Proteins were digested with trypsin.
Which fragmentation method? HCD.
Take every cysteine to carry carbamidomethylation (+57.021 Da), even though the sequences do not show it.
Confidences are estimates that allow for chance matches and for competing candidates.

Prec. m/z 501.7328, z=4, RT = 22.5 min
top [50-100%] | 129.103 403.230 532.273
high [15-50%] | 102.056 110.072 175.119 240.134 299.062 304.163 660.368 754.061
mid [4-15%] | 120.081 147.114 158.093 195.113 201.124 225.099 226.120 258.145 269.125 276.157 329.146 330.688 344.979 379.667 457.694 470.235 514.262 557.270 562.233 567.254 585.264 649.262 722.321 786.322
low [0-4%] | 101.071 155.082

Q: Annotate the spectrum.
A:
* 101.07 = imm. Q
* 102.06 = imm. E
* 110.07 = imm. H
* 158.09 = y1-NH3
* 175.12 = y1
* 225.10 = SH internal
* 240.13 = EK-H2O internal
* 258.15 = EK internal
* 304.16 = y2
* 329.15 = QEA internal
* 330.69 = y5++
* 403.23 = y3
* 457.69 = b7++
* 514.26 = y4-H2O
* 532.27 = y4
* 562.23 = b4
* 585.26 = b5-CH4SO
* 649.26 = b5
* 660.37 = y5
* 722.32 = b6-CH4SO
* 786.32 = b6

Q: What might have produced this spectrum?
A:
1. RM[+15.9949]EESHQEATEKEVER 99%